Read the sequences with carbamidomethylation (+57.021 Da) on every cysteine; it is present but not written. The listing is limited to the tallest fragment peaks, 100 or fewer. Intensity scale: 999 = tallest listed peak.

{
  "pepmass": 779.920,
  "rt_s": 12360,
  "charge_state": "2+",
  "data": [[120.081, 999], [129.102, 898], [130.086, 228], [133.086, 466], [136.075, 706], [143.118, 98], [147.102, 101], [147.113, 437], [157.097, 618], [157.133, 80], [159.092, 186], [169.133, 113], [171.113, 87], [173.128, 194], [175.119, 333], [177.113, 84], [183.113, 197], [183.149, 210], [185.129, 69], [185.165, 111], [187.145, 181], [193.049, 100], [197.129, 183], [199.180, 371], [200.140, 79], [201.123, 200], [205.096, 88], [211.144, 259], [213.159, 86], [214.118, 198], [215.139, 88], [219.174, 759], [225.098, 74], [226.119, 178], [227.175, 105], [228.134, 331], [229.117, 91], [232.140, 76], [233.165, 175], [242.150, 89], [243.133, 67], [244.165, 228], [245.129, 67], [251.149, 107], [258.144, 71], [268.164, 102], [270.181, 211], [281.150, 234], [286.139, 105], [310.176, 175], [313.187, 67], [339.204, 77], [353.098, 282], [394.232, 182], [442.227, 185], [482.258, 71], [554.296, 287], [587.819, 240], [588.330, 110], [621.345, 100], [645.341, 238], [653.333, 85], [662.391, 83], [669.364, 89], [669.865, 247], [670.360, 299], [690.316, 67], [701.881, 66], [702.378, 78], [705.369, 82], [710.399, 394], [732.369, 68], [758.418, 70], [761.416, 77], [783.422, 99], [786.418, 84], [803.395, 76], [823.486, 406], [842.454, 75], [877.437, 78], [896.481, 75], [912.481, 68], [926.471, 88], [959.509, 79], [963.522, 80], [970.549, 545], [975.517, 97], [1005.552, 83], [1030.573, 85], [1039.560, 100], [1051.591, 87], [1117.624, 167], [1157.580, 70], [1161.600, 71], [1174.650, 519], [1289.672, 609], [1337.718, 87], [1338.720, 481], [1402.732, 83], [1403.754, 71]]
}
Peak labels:
y1: 147.113
y2: 310.176
y4: 554.296
y5: 710.399
y6: 823.486
y7: 970.549
y8: 1117.624
y9: 1174.650
y9²⁺: 587.819
y10: 1289.672
y10²⁺: 645.341
y11: 1402.732
y11²⁺: 701.881
b1: 157.097
b2: 270.181
b4: 442.227
b8: 1005.552
y1-NH3: 130.086
a1: 129.102
int LD-CO: 201.123
int GF: 205.096
int LD: 229.117
int PF: 245.129
int LDG: 286.139
imm(F): 120.081
imm(Y): 136.075
y11²⁺ isotope: 702.378
Suggested sequence: [Carbamyl]-LLDGFFIRPFYK - confident
PTMs: carbamylation on the N-terminus
Molecular formula: C78H111N17O17
Calculated monoisotopic mass: 1557.8344 Da
Intensity explained: 45%
Backbone bonds with an ion: 10 of 11
Order not fixed by the main ion series: P9-F10

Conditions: Sample from Homo sapiens. Sample details: run type: fraction series; strain: HEK293; material: cells; dose: 250 µg peptide; fraction: 06. Digestion: trypsin. The data were collected using HCD fragmentation.